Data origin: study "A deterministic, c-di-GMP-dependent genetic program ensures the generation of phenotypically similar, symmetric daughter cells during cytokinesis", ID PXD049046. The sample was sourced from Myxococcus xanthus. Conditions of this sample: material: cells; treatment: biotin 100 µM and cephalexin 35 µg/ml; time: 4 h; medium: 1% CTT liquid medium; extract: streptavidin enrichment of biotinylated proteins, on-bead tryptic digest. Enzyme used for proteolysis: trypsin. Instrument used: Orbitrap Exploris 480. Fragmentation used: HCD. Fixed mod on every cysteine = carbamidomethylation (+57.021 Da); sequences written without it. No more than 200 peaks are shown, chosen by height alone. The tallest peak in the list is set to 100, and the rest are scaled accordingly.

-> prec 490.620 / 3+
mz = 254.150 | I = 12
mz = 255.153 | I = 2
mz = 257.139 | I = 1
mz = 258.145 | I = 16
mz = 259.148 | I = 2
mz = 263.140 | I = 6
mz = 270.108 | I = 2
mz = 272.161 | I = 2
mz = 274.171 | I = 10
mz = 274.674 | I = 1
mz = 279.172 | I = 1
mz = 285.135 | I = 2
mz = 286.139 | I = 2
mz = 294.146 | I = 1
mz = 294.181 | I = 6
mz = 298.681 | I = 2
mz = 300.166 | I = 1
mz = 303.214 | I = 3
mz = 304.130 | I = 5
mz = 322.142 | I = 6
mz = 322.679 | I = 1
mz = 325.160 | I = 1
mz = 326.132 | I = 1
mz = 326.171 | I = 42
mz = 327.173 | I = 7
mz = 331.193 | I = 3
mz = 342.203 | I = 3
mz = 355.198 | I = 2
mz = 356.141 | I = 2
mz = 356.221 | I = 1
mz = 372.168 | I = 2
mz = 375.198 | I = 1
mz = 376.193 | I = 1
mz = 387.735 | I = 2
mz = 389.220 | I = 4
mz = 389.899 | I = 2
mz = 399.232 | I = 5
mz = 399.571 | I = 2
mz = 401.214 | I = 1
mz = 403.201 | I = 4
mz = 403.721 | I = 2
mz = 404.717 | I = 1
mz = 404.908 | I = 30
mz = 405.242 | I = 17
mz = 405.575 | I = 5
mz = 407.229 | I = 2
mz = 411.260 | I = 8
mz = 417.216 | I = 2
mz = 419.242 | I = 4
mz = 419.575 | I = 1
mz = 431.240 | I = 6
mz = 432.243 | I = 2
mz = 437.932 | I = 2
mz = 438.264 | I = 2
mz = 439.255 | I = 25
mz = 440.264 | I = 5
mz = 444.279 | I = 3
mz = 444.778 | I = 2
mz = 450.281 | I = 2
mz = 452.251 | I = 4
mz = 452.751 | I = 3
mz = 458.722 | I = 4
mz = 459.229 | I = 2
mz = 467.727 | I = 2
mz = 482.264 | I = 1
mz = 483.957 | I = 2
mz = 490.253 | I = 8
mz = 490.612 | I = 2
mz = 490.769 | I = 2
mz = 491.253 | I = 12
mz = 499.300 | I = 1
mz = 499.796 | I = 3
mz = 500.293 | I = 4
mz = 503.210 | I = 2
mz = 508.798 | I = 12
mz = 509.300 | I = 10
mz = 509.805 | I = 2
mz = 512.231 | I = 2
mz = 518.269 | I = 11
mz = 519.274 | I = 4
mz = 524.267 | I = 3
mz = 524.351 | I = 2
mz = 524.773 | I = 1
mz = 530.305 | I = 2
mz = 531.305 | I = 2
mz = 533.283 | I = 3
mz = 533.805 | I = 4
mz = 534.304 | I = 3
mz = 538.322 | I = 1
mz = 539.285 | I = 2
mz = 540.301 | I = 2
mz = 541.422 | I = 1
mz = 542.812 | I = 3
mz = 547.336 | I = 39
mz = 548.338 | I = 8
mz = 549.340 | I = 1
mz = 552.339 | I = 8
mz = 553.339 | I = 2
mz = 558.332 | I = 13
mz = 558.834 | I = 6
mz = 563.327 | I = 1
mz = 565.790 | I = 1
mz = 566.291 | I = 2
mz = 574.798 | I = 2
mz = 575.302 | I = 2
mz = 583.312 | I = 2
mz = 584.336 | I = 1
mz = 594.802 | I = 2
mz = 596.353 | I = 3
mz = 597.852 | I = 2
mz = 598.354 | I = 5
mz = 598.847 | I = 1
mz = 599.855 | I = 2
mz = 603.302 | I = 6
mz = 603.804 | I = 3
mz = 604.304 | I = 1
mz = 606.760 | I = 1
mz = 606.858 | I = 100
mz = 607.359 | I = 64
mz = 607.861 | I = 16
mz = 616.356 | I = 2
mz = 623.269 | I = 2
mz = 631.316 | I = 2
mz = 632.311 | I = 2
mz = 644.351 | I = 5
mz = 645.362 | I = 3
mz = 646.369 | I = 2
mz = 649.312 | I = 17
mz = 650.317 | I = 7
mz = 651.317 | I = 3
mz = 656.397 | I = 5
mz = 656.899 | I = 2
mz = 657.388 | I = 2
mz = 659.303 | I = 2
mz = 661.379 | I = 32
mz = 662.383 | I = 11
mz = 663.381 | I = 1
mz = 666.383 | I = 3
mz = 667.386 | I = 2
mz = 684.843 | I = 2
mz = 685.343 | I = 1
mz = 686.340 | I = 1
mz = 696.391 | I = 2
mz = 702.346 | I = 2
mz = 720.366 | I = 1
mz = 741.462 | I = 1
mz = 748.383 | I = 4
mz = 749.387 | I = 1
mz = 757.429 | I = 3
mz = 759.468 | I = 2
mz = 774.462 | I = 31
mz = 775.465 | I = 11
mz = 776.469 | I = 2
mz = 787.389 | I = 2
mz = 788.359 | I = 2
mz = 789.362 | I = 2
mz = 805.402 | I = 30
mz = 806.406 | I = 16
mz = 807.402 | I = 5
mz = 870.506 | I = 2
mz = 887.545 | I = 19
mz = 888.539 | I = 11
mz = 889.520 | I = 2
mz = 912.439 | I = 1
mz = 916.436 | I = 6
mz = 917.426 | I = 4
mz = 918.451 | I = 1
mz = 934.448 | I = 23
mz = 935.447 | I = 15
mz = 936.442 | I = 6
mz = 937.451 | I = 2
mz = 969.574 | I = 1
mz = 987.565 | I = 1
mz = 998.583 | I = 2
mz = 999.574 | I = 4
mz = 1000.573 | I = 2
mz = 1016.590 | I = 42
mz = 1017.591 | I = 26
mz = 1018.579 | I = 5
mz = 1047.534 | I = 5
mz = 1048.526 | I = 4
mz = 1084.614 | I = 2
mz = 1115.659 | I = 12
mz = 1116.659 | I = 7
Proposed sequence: TGVPVEILNPFRK
Confidence in the match: confident, 99%
PTMs: none
Monoisotopic mass: 1468.8402 Da
Share of listed intensity explained: 62%
Observed mass: 1468.838 Da
Order not shown by the fragments: T1-G2, R12-K13
Ions assigned: internal GVP at 254.15; internal GVP iso1 at 255.15; b3 at 258.15; b3 iso1 at 259.15; y4++ at 274.17; y4++ iso1 at 274.67; y2 at 303.21; y5-NH3++ at 322.68; internal PVE at 326.17; internal PVE iso1 at 327.17; y5++ at 331.19; internal VEI at 342.20; b4 at 355.20; internal EIL at 356.22; y6++ at 387.74; y10+++ at 404.91; y10+++ iso1 at 405.24; y10+++ iso2 at 405.58; y11+++ at 437.93; y11+++ iso1 at 438.26; internal PVEI at 439.26; y7++ at 444.28; y7++ iso1 at 444.78; y3 at 450.28; y8-H2O++ at 499.80; y8++ at 508.80; y8++ iso1 at 509.30; y8++ iso2 at 509.81; y4-NH3 at 530.31; y4 at 547.34; y4 iso1 at 548.34; y4 iso2 at 549.34; internal PVEIL at 552.34; internal PVEIL iso1 at 553.34; y9++ at 558.33; y9++ iso1 at 558.83; b6 at 583.31; y10-H2O++ at 597.85; y10++ at 606.86; y10++ iso1 at 607.36; y10++ iso2 at 607.86; y5-NH3 at 644.35; y11++ at 656.40; y11++ iso1 at 656.90; y5 at 661.38; y5 iso1 at 662.38; y5 iso2 at 663.38; internal PVEILN at 666.38; internal PVEILN iso1 at 667.39; b7 at 696.39; y6-NH3 at 757.43; y6 at 774.46; y6 iso1 at 775.47; y6 iso2 at 776.47; y7 at 887.55; y8-H2O at 998.58; y8 at 1016.59; y8 iso1 at 1017.59; y9 at 1115.66; y9 iso1 at 1116.66